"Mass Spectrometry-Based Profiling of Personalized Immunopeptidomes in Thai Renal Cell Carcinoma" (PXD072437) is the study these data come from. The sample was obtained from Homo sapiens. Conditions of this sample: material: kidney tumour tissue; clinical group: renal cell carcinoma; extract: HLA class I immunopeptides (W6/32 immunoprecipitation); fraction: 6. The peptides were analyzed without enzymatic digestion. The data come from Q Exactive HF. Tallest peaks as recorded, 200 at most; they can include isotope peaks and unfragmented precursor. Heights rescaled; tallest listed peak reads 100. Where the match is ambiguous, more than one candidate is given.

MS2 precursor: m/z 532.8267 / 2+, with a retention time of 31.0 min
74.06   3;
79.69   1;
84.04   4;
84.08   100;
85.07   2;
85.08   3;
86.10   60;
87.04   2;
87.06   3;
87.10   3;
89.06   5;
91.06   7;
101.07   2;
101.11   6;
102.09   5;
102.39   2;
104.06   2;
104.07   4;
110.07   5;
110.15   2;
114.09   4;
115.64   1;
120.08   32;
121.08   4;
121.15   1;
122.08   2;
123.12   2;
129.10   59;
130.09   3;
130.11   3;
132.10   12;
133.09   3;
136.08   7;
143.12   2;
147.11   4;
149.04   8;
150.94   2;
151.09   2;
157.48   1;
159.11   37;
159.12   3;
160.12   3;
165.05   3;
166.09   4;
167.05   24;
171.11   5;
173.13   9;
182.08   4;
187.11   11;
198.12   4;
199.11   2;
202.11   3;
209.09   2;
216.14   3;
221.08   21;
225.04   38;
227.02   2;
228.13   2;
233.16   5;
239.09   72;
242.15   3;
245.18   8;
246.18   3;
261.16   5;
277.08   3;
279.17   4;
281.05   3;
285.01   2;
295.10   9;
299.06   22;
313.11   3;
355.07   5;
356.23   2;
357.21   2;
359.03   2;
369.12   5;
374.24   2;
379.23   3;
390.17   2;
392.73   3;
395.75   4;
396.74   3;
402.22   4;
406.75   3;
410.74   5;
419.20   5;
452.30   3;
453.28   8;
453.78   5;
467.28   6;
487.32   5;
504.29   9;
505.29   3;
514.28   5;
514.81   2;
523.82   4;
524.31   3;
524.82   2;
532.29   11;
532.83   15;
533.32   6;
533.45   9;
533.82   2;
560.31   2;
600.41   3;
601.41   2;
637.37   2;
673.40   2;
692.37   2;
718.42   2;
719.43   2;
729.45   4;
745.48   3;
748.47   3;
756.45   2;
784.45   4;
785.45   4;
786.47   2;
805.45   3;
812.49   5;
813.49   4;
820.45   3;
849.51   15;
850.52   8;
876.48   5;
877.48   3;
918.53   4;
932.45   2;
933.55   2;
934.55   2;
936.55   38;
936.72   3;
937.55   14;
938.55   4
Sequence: KSTSRIFLL, probability 0.99
PTMs: none
Formula: C49H85N13O13
Calculated mass: 1063.6390 Da
Intensity explained: 40%
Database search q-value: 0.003
Protein: Unconventional myosin-Ib (MYO1B, O43795)
Residues: 1002-1010
Protein's organism: Homo sapiens
Order taken from the database: S4-R5
Fragment annotation:
Imm-K-NH3	84.08
Imm-L/I	86.10
y8	936.55
Imm-F	120.08
y7	849.51
parent^2	532.83
y8+i	937.55
y1	132.10
int. SRIF	504.29
y7+i	850.52
y2	245.18
b8^2	467.28
a1	101.11
b7^2	410.74
y4-H2O	487.32
b2-H2O	198.12
y8-H2O	918.53
y8+2i	938.55
parent-H2O^2	523.82
Imm-F+i	121.08
b7-NH3^2	402.22
y1-H2O	114.09
y6	748.47
Imm-T	74.06
int. SRIF+i	505.29
b7	820.45
Imm-K-NH3+i	85.08
b2	216.14
parent-NH3^2	524.31
Imm-L/I+i	87.10
b2-NH3	199.11
b8	933.55
y3-H2O	374.24
b6	673.40
parent-NH3^2+i	524.82
b5	560.31